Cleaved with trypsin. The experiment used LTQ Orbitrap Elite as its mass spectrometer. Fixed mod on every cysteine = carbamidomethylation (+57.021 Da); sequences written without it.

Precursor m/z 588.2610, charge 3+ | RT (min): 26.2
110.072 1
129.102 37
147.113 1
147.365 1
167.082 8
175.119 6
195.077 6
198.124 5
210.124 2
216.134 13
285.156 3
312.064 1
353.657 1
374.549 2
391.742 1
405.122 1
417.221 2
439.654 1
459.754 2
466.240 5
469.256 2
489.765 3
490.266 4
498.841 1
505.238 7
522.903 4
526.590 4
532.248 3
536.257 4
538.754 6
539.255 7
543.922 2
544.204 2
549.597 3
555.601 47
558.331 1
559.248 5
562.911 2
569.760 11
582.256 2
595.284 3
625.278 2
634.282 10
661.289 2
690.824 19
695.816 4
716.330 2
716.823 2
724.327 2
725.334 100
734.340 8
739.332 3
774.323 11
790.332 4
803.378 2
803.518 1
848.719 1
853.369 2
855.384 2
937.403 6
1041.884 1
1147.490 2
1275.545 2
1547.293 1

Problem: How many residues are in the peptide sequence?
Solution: 13 residues long.

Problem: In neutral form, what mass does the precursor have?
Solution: Taking the proton mass 1.00728 off the m/z and then multiplying by 3 gives 1761.761 Da.

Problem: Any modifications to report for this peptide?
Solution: Affirmative: phosphorylation on S3.

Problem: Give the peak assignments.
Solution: 175.119 -> y1; 466.240 -> y3; 595.284 -> y4; 724.327 -> y5; 853.369 -> y6; 505.238 -> y7++; 569.760 -> y8++; 634.282 -> y9++; 690.824 -> y10++; 774.323 -> y11++; 559.248 -> y12+++; 216.134 -> b2; 353.657 -> y5-H2O++; 625.278 -> y9-H2O++; 725.334 -> y11-H3PO4++; 198.124 -> b2-H2O; 285.156 -> b3-H3PO4; 555.601 -> prec-H3PO4+++; 582.256 -> prec-H2O+++

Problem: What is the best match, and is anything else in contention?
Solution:
1. SKS[+79.9663]IEEREEEYQR	near certain